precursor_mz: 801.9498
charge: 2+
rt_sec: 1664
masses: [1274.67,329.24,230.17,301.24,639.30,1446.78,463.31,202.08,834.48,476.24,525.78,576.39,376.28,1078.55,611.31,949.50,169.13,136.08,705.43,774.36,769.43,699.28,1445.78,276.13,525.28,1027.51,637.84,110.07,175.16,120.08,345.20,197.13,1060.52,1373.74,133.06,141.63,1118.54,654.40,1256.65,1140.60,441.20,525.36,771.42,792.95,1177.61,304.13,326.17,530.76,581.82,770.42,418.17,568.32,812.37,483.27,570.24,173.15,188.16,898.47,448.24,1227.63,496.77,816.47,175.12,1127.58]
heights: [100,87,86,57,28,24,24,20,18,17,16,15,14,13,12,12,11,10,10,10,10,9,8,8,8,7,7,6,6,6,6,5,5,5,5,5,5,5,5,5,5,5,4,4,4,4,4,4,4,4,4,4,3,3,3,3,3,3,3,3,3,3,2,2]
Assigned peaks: internal PV-CO at 169.13; internal PV at 197.13; intact tag at 230.17; a1 at 301.24; internal PVE at 326.17; b1 at 329.24; y1 at 376.28; internal PVED at 441.20; y2 at 463.31; b3 at 525.36; internal PVEDE at 570.24; y3 at 576.39; y9++ at 637.84; b4 at 654.40; internal PVEDEE at 699.28; y4 at 705.43; b5 at 769.43; parent-H2O++ at 792.95; y5-H2O at 816.47; y5 at 834.48; b6 at 898.47; y6 at 949.50; b7 at 1027.51; y7 at 1078.55; b8 at 1140.60; y8 at 1177.61; b9 at 1227.63; y9-H2O at 1256.65; y9 at 1274.67
Sequence: [TMT6plex]-VPVEDEEISK[TMT6plex]
Estimated confidence: almost certain
Mods: a TMT 6/10/11-plex tag on the N-terminus and a TMT 6/10/11-plex tag on K10 | Molecular formula: C65[13C]8H121N13[15N]2O24 | Calculated mass: 1601.8918 Da | Precursor mass error: -4.2 ppm | Explained intensity: 67% | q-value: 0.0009 | Observed mass: 1601.885 Da | Cleavage: one end was not made by the enzyme

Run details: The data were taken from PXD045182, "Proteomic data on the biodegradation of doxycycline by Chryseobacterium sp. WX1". Sample: Chryseobacterium sp. P567. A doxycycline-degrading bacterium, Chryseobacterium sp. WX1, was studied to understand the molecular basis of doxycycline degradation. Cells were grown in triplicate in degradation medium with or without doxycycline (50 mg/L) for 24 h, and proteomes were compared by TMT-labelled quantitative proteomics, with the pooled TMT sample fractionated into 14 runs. The sample: strain: WX1; material: cells; time: 24 h; medium: doxycycline degradation medium. Proteolysis was carried out with trypsin. Spectra were recorded on Orbitrap Exploris 480 using HCD fragmentation.